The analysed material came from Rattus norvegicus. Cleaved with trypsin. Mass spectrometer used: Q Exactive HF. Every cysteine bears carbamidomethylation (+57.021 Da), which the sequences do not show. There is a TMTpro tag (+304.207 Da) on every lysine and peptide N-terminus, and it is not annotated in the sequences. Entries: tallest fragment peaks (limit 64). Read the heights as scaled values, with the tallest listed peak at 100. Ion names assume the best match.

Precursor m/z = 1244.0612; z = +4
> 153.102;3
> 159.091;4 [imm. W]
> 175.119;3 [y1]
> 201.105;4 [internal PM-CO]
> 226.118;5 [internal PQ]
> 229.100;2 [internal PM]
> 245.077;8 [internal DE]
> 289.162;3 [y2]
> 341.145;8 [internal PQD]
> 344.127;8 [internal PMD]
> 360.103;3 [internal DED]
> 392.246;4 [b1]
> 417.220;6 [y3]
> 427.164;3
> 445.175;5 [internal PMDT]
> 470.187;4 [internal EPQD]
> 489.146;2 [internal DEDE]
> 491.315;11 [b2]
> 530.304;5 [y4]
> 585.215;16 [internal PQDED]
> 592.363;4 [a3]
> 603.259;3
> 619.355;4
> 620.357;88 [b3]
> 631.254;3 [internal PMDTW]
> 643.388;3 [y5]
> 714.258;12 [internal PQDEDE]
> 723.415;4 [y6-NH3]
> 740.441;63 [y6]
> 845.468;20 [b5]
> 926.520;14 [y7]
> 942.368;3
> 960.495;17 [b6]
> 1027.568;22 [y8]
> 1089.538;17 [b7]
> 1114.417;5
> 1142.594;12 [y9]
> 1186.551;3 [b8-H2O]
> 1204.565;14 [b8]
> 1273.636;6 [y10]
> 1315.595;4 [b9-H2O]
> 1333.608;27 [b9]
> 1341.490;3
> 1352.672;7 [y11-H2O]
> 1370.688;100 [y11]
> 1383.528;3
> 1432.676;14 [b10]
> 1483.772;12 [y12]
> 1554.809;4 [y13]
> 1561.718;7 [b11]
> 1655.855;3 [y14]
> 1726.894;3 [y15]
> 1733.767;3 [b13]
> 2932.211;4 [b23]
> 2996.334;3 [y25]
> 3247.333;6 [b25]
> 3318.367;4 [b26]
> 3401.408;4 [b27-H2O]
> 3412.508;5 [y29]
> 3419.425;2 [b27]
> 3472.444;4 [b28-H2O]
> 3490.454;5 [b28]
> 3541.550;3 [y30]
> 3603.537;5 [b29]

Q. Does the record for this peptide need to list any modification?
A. Modifications to report: none.

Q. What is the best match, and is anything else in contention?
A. SVEPQDEDEVEGDMLEDEEEEGHWEATALPMDTWPLLQNR
Estimated confidence: very strong
Other possibilities: none close

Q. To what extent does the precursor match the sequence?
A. The error is +0.3 ppm, given a calculated m/z of 1244.0608.